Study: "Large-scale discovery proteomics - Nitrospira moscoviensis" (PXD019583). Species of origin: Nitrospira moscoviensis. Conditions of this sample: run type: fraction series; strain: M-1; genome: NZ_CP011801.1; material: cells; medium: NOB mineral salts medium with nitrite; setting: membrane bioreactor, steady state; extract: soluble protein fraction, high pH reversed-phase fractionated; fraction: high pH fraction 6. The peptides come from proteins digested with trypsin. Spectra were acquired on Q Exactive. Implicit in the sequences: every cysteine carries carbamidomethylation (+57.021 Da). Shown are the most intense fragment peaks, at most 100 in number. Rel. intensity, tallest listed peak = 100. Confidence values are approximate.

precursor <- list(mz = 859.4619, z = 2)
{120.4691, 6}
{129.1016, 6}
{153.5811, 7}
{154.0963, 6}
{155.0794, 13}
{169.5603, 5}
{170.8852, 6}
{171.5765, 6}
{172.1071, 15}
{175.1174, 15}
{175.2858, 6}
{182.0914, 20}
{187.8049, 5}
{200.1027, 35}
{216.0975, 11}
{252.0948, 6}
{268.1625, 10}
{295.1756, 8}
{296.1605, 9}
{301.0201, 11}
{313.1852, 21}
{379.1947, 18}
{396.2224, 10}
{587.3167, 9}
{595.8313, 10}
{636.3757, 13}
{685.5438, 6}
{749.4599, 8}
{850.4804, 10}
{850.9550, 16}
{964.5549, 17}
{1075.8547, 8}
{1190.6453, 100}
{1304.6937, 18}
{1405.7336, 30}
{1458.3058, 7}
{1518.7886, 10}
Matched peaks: 175.1174 y1, 636.3757 y5, 749.4599 y6, 964.5549 y8, 1190.6453 y10, 595.8313 y10++, 1304.6937 y11, 1405.7336 y12, 1518.7886 y13, 200.1027 b2, 313.1852 b3, 587.3167 y10-NH3++, 182.0914 b2-H2O, 295.1756 b3-H2O, 296.1605 b3-NH3, 396.2224 b4-H2O, 172.1071 a2, 850.9550 prec-NH3++, 216.0975 int. TN
What it could be:
1) QAITNPENTIFSVKR: 99%
Mods: none | Chemical formula: C75H124N22O24 | Calculated mass: 1716.9159 Da | Intensity explained: 73% | Bonds covered: 8 of 14 | Source protein: Chaperone protein DnaK (dnaK, A0A0K2GDF1) | Position in protein: 57-71 | Protein's organism: Nitrospira moscoviensis | Order taken from the database: Q1-A2, P6-E7, N8-T9, F11-K14